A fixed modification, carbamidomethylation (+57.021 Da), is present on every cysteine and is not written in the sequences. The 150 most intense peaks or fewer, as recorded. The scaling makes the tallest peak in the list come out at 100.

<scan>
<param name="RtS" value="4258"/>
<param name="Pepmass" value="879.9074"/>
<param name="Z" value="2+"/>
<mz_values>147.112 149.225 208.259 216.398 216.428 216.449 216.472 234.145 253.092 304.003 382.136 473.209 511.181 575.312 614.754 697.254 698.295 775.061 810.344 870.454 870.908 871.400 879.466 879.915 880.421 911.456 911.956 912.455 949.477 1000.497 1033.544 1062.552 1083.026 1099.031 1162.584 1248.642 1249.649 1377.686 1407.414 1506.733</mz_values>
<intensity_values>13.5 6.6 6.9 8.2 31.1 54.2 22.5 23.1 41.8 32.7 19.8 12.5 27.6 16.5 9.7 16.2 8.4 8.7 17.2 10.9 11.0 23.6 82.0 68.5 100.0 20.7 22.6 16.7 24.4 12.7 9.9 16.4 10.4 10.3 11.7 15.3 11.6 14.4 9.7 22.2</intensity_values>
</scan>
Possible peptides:
1. DHEEWICTINNISK (secure, 99%)
Chemical formula: C75H115N21O26S | Matched intensity: 54% | Bonds covered: 8 of 13 | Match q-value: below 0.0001 | Measured neutral mass: 1757.800 Da
Fragment ions: 147.112 y1; 234.145 y2; 575.312 y5; 949.477 y8; 1062.552 y9; 1248.642 y10; 1377.686 y11; 1506.733 y12; 253.092 b2; 382.136 b3; 511.181 b4; 697.254 b5; 810.344 b6; 698.295 b11-NH3(2+); 870.908 precursor-H2O(2+); 871.400 precursor-NH3(2+); 879.915 precursor(2+); 880.421 precursor(2+)+i; 1249.649 y10+i

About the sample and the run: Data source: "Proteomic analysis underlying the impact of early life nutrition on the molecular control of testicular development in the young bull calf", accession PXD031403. The sample material stems from Bos taurus. The digestion used trypsin. Mass spectrometer: Q Exactive. Fragmentation method: HCD.